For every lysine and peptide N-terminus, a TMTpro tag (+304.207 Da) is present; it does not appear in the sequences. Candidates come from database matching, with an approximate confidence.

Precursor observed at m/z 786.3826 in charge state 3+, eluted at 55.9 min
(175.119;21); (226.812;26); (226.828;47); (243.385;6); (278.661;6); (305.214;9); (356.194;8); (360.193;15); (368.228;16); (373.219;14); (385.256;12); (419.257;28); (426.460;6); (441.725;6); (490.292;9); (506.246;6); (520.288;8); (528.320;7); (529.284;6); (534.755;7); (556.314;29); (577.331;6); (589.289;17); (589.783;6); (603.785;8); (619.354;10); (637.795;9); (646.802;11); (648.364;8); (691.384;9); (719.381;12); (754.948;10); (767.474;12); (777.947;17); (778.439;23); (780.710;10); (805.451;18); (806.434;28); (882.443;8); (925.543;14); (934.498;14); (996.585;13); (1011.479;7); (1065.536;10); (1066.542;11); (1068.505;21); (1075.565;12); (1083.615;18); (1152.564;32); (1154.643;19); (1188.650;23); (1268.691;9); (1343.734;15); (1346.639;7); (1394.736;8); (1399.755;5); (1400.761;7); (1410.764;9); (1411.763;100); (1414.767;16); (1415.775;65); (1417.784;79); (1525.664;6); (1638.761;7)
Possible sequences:
- NHYYEGHSMESVVFPTR, probability 99%
Modified residues: only the fixed ones
Molecular formula: C99[13C]7H154N26[15N]2O31S
Mass error: +1.2 ppm
Backbone bonds with an ion: 14 of 16
Residues whose order the peaks leave open: S11-V12, P15-T16
What each peak is: y_1 175.119; b_2(2+) 278.661; tag ion 305.214; y_3-17 356.194; b_3(2+) 360.193; y_3 373.219; b_1 419.257; b_4(2+) 441.725; b_5(2+) 506.246; y_4 520.288; a_2 528.320; b_6(2+) 534.755; b_2 556.314; y_5 619.354; b_8-18(2+) 637.795; b_8(2+) 646.802; a_3 691.384; b_3 719.381; precursor-17(3+) 780.710; y_7 805.451; b_4 882.443; y_8 934.498; b_5 1011.479; y_9 1065.536; y_9 M+1 1066.542; b_6 1068.505; y_10 1152.564; y_12 1346.639; y_14 1638.761
Another precursor seems to contribute: NASASAPTALPLR [z=2] - y_3 385.256; b_2 490.292; b_4 648.364; y_7 767.474; b_6 806.434; y_9 925.543; y_10 996.585; b_9 1075.565; y_11 1083.615; y_12 1154.643; b_10 1188.650

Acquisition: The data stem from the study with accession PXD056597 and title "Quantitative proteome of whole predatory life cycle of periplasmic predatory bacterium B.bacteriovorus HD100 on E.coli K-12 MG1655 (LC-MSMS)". The sample is from Bdellovibrio bacteriovorus HD100. The peptides result from digestion with trypsin. Run on Orbitrap Fusion Lumos.